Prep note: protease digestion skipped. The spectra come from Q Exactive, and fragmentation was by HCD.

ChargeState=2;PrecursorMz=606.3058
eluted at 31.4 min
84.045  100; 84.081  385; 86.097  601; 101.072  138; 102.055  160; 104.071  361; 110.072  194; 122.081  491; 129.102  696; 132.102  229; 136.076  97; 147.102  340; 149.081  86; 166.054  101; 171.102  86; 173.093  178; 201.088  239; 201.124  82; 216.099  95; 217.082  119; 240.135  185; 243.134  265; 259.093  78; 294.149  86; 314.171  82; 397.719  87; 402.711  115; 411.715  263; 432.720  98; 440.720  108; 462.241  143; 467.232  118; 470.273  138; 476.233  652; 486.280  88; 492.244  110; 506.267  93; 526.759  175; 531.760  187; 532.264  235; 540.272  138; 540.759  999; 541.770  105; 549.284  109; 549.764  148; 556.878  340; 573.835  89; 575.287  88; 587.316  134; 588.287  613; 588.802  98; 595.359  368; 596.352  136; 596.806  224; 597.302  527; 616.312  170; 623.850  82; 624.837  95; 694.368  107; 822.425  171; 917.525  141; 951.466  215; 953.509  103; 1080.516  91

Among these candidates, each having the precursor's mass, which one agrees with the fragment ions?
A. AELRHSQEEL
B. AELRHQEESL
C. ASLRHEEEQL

A, namely AELRHSQEEL.

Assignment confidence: 99%
Matched peaks:
* 84.045 = imm. E-H2O
* 86.097 = imm. L/I
* 101.072 = imm. Q
* 102.055 = imm. E
* 110.072 = imm. H
* 132.102 = y1
* 173.093 = a2
* 201.088 = b2
* 216.099 = internal SQ
* 243.134 = y2-H2O
* 259.093 = internal EE
* 314.171 = b3
* 402.711 = b7-H2O 2+
* 411.715 = b7 2+
* 440.720 = y7-H2O 2+
* 467.232 = b8-H2O 2+
* 470.273 = b4
* 476.233 = b8 2+
* 506.267 = y8 2+
* 531.760 = b9-H2O 2+
* 532.264 = b9-H2O 2+ 13C
* 540.759 = b9 2+
* 597.302 = p-H2O 2+
* 694.368 = b6
* 822.425 = b7
* 951.466 = b8
* 1080.516 = b9